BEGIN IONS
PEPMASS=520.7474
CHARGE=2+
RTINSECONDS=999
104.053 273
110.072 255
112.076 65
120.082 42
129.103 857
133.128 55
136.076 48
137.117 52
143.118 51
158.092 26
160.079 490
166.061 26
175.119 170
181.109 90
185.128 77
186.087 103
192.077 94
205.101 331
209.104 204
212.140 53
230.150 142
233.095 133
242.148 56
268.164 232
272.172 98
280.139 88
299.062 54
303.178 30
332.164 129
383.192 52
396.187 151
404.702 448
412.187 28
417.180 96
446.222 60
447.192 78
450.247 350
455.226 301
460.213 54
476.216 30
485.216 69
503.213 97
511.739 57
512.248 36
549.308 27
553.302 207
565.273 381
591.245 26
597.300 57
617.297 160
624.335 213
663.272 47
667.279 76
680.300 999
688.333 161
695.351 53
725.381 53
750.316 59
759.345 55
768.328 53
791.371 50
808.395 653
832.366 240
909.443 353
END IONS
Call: MTKDDFQR
Posterior probability: 0.99
Monoisotopic mass: 1039.4757 Da
Precursor mass error: +4.4 ppm
Share of listed intensity explained: 50%
From protein: Transcriptional regulator ERG (ERG, P11308)
Neutral mass: 1039.480 Da
Residues whose order the peaks leave open: none
Annotation:
175.119,y1+
303.178,y2+
450.247,y3+
565.273,y4+
680.300,y5+
808.395,y6+
404.702,y6++
909.443,y7+
455.226,y7++
233.095,b2+
476.216,b4+
591.245,b5+
158.092,y1-NH3+
663.272,y5-NH3+
791.371,y6-NH3+
396.187,y6-NH3++
446.222,y7-H2O++
205.101,a2+
511.739,precursor-H2O++
212.140,internal TK-H2O
230.150,internal TK
104.053,immonium M
120.082,immonium F

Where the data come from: Material from Homo sapiens was analysed. The sample: extract: whole proteome; method: triplex SILAC (light/medium/heavy), basic reversed-phase fractionation, Q Exactive; silac mix: light DMSO, medium lenalidomide 1 uM, heavy lenalidomide 10 uM; fraction: 11. The digest was prepared with trypsin. Precursors were fragmented using HCD.